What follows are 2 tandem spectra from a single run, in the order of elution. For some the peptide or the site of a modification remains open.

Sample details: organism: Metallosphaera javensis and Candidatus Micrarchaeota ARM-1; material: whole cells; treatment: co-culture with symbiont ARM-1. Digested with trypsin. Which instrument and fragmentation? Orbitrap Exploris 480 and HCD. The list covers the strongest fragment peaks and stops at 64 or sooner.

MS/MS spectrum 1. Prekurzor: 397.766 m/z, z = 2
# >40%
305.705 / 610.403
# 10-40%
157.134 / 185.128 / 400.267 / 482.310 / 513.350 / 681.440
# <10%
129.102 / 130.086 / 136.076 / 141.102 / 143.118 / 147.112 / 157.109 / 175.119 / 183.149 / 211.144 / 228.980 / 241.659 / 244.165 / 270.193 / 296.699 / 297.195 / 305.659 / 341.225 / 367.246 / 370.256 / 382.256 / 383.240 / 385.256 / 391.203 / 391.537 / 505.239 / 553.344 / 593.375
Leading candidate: IAPIRPK, probability 0.95
Calculated mass: 793.5174 Da
Ions assigned: 129.102 y1-H2O, 130.086 y1-NH3, 147.112 y1, 157.134 a2, 183.149 internal-PI-CO, 185.128 b2, 211.144 internal-PI, 244.165 y2, 270.193 internal-IR, 297.195 y5-NH3²⁺, 305.705 y5²⁺, 341.225 y6²⁺, 367.246 internal-PIR, 382.256 y3-H2O, 383.240 y3-NH3, 400.267 y3, 513.350 y4, 593.375 y5-NH3, 610.403 y5, 681.440 y6

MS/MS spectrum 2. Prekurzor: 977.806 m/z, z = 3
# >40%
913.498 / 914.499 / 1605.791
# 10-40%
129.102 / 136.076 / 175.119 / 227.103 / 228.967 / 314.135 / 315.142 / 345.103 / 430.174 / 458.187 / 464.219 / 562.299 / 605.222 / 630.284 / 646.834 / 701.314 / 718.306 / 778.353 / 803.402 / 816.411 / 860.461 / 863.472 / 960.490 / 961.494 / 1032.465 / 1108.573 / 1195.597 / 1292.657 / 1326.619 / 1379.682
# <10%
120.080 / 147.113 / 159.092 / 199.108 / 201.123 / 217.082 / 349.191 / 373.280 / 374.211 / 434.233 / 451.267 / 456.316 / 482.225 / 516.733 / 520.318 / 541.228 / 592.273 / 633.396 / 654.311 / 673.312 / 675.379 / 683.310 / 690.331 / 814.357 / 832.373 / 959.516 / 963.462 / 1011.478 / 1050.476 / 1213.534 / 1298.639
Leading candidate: not identified